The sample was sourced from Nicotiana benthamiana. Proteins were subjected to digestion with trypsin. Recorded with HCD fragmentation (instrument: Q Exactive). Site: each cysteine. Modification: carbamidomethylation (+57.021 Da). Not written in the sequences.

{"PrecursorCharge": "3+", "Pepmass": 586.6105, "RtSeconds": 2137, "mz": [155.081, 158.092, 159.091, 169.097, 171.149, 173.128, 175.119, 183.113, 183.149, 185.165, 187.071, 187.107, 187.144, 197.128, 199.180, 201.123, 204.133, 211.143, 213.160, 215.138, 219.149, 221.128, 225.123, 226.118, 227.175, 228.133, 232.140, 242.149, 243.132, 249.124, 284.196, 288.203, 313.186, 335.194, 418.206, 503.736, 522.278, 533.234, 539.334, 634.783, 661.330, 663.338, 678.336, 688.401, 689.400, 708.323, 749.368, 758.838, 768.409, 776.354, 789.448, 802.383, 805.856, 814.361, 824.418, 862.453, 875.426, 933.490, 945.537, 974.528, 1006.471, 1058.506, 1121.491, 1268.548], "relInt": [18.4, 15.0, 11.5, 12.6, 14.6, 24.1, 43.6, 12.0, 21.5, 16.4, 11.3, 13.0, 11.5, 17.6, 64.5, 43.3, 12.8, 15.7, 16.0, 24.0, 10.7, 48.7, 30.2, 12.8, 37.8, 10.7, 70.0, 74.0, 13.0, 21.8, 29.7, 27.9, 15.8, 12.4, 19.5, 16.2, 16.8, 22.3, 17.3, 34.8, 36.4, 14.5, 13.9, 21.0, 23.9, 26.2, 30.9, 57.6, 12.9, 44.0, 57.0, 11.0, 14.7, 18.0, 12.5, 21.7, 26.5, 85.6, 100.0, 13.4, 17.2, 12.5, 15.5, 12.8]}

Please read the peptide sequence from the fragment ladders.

The precursor has m/z 586.6105 and charge 3+, which gives a neutral mass of 1756.810 Da.

The y-ion series, read from the C-terminus, with a start of 19.018 (water plus a proton):
y1 175.119: +156.101 = R
y2 232.140: +57.021 = G
y ion 418.206: +186.066 = maybe W, or A + D, or E + G; order not shown
y ion 533.234: +115.028 = D
y ion 661.330: +128.096 = K
y ion 776.354: +115.024 = D
y ion 875.426: +99.072 = V
y ion 1006.471: +131.045 = M
y ion 1121.491: +115.020 = D
y ion 1268.548: +147.057 = F
Between the last y ion and the whole peptide (MH+): 489.27 = a gap, left open

The steps fix (489.27 Da)FDMVDKD(186.066 Da)GR, where a mass stands for residues that they leave open.

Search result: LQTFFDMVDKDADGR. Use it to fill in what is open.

489.27: LQTF, 489.259 by calculation
186.066: AD, 186.064 by calculation
Peptide mass: 1756.809 Da (calculated).

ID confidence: firm
Assigned peaks:
- 158.092: y1-NH3
- 175.119: y1
- 225.123: b2-NH3
- 232.140: y2
- 242.149: b2
- 418.206: y4
- 503.736: y9^2
- 533.234: y5
- 634.783: y11^2
- 661.330: y6
- 708.323: y12^2
- 758.838: y13^2
- 776.354: y7
- 814.361: y14-NH3^2
- 875.426: y8
- 1006.471: y9
- 1121.491: y10
- 1268.548: y11